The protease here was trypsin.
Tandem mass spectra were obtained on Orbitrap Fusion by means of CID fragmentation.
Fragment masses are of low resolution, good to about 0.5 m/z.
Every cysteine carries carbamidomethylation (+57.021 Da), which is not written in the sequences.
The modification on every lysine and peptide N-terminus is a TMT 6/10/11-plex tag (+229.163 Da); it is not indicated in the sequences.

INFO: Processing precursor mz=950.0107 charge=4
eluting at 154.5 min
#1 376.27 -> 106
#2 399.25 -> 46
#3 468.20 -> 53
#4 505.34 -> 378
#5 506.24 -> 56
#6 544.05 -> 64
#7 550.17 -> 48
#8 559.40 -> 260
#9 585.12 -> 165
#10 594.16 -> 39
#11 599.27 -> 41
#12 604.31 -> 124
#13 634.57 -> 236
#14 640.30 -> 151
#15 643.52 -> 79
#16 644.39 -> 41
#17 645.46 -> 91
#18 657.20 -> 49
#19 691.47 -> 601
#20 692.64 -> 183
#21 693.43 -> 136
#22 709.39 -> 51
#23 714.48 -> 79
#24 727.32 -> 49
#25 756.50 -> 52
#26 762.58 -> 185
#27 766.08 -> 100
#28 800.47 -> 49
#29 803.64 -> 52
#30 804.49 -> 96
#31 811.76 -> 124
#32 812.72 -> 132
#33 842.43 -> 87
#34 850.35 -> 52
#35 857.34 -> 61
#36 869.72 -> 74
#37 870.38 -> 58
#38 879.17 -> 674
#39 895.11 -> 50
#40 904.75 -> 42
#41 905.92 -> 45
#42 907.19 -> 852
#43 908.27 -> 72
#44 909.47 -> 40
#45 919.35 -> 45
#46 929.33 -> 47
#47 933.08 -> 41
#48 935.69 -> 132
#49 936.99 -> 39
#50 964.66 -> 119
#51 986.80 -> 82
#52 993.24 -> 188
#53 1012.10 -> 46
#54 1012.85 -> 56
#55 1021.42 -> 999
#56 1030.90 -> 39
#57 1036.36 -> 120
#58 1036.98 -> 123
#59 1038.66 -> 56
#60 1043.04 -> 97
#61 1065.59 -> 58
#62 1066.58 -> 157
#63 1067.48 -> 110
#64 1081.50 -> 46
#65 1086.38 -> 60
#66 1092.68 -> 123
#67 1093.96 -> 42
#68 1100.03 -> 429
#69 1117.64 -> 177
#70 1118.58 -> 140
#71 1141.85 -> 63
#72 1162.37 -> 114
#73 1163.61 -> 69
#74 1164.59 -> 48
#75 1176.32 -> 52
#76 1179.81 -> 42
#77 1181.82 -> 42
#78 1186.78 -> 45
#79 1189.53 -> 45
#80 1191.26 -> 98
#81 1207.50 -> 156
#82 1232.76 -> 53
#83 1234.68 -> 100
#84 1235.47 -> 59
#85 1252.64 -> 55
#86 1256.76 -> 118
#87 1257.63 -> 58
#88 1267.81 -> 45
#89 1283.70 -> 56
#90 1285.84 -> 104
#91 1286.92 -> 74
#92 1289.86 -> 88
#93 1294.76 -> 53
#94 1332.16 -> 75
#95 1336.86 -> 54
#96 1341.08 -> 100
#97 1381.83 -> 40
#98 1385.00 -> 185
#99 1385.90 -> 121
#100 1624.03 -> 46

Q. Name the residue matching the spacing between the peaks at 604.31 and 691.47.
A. Taking the difference yields 87.16, in agreement with serine (S), residue mass 87.03.

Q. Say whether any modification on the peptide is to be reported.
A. No, there is none to report.

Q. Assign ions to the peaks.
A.
- b17(2+), 1021.42
- b15(2+), 907.19
- y14(2+), 879.17
- y4, 691.47
- y18(2+), 1100.03
- y2, 505.34
- y8(2+), 559.40
- y16(2+), 993.24
- b11, 1385.00
- y4 M+1, 692.64
- y8, 1117.64
- y20(2+), 1207.50
- y8 M+1, 1118.58
- y15(2+), 935.69
- y3, 604.31
- b11 M+1, 1385.90
- b16(2+), 964.66
- y21(2+), 1256.76
- y1, 376.27
- b10, 1285.84
- y12(2+), 766.08
- y17(2+), 1043.04
- y5, 804.49
- y10(2+), 645.46
- y10, 1289.86
- b5, 842.43
- b7, 986.80
- b4, 714.48
- b10 M+1, 1286.92
- y2 M+1, 506.24
- y9, 1232.76
- b9, 1186.78
- b10-H2O, 1267.81

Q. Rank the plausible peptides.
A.
1) EILEQSGISVVSQNVDLPELQGDPTDISVEK | 99%

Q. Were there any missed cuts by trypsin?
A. The peptide contains none.